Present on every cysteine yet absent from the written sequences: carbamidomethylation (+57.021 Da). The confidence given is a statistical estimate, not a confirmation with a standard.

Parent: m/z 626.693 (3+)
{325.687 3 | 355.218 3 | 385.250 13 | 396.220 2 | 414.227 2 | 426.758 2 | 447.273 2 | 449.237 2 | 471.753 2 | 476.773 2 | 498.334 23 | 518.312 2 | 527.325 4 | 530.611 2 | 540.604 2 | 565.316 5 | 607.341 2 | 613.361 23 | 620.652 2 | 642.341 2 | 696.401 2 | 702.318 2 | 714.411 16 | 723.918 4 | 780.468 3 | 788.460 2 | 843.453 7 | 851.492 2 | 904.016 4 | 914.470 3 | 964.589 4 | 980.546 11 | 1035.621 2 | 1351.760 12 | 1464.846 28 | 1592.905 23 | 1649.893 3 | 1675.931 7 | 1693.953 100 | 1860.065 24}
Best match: AITQIRPLAAETDIIPR
Conf.: 98%
Mods: none
Formula: C83H144N24O25
Calculated monoisotopic mass: 1877.0734 Da
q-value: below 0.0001
Precursor neutral mass: 1877.057 Da
Residues the ladder does not order: R6-P7, I15-R17
Assignments:
ion	m/z
y3+	385.250
b4-H2O+	396.220
b4+	414.227
b8++	447.273
y8-NH3++	449.237
y4+	498.334
b10++	518.312
y5+	613.361
y6-H2O+	696.401
y6+	714.411
y13-H2O++	723.918
b7+	780.468
y7+	843.453
y16++	904.016
b9+	964.589
b10+	1035.621
y12+	1351.760
y13+	1464.846
y14+	1592.905
y15-H2O+	1675.931
y15+	1693.953

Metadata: Protein cleavage by trypsin.